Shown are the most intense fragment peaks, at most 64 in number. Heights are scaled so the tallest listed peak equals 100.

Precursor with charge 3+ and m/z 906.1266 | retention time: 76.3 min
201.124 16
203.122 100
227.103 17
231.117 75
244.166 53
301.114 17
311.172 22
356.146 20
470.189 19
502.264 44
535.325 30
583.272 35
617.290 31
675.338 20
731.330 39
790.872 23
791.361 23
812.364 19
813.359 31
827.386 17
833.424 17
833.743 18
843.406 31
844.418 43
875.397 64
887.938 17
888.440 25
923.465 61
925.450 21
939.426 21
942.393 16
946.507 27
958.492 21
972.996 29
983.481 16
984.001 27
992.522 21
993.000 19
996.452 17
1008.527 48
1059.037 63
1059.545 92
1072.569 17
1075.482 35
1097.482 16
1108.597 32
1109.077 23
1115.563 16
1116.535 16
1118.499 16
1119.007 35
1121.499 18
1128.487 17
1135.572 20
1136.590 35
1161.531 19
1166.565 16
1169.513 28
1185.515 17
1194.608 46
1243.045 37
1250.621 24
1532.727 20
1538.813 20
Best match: LSQGDVTAVAELSEEQLTAVRDQEK
Certainty: highly likely
Modified residues: none | Bonds covered: 10 of 24 | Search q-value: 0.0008 | Protein: DUF4442 domain-containing protein (Esi_0068_0064, D7FSZ6) | Position in protein: 122-146 | Species: Ectocarpus siliculosus | Order not shown by the fragments: L1-S2, G4-V6, E11-L12, S13-L17, T18-V20, R21-K25
Ion assignments:
201.124  b_2
301.114  internal QGD
311.172  b_3-H2O
583.272  b_6-NH3
675.338  y_5
887.938  y_15²⁺
888.440  y_15²⁺+i
923.465  y_16²⁺
925.450  b_10-NH3
946.507  y_8
972.996  y_17²⁺
1008.527  y_18²⁺
1059.037  y_19²⁺
1059.545  y_19²⁺+i
1194.608  y_22²⁺
1532.727  y_13

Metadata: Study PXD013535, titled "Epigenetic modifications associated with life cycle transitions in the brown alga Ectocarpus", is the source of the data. Organism of origin: Ectocarpus siliculosus. Conditions of this sample: strain: Ec32; material: histones from isolated nuclei; extract: acid-extracted histones, SDS-PAGE gel band, protease digest. Proteins were proteolysed with trypsin. Fragmentation was carried out by HCD, with Q Exactive HF-X as the instrument.